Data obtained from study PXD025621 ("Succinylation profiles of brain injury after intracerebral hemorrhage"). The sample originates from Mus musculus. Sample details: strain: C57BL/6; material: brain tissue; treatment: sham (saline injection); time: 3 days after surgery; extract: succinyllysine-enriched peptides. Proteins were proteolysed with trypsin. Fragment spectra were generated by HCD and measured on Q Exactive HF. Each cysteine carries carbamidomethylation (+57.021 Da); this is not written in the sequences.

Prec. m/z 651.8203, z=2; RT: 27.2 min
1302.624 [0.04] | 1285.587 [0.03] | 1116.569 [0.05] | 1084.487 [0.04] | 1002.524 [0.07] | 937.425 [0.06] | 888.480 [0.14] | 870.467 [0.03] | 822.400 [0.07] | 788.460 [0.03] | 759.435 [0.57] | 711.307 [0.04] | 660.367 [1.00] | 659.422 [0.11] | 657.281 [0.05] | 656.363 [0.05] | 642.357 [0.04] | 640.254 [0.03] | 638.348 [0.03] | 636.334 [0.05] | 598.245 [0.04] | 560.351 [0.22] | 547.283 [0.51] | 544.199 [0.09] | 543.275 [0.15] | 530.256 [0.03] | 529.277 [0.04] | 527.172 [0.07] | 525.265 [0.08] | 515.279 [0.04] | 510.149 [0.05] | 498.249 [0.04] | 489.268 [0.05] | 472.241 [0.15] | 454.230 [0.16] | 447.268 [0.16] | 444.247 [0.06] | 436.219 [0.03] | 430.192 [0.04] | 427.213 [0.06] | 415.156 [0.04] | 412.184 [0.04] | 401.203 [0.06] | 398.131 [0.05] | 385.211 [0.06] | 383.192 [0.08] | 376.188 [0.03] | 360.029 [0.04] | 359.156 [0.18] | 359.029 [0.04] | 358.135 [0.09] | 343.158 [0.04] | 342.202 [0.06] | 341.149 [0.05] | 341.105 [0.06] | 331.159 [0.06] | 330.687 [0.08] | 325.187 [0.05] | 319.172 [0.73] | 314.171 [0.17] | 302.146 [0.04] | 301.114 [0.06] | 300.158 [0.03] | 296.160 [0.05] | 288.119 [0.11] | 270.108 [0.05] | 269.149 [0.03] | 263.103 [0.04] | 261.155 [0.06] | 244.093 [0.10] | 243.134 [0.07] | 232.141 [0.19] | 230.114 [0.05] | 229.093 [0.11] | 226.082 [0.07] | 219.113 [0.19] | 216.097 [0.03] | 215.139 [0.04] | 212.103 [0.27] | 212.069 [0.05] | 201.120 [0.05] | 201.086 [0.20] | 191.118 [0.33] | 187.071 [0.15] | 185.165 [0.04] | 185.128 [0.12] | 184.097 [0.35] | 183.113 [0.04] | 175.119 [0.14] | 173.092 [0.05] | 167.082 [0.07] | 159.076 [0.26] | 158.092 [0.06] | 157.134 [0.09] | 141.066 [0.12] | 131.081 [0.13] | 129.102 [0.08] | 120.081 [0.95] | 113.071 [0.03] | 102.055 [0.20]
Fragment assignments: 175.119 -> y1 +R | 232.141 -> y2 +G | 319.172 -> y3 +S | 547.283 -> y4 +K(succ) | 660.367 -> y5 +L | 330.687 -> y5 2+ | 759.435 -> y6 +V | 888.480 -> y7 +E | 1002.524 -> y8 +N | 1116.569 -> y9 +N | 187.071 -> b2 +GE | 301.114 -> b3 +N | 415.156 -> b4 +N | 544.199 -> b5 +E | 158.092 -> y1-NH3 | 302.146 -> y3-NH3 | 529.277 -> y4-H2O | 530.256 -> y4-NH3 | 642.357 -> y5-H2O | 870.467 -> y7-H2O | 398.131 -> b4-NH3 | 527.172 -> b5-NH3 | 159.076 -> a2 | 1302.624 -> parent | 342.202 -> EVL internal | 358.135 -> ENN internal | 102.055 -> imm E
Peptide candidates:
#1 GENNEVLK(succ)SGR: 0.90
Modifications: succinylation on K8; Chemical formula: C52H87N17O22; Calculated mass: 1301.6212 Da; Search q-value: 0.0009; Source protein: Aspartate aminotransferase, mitochondrial (Got2, P05202); Residues: 115-125; Observed mass: 1301.626 Da; Peptide ends: one end was not made by the enzyme; Order not shown by the fragments: G1-E2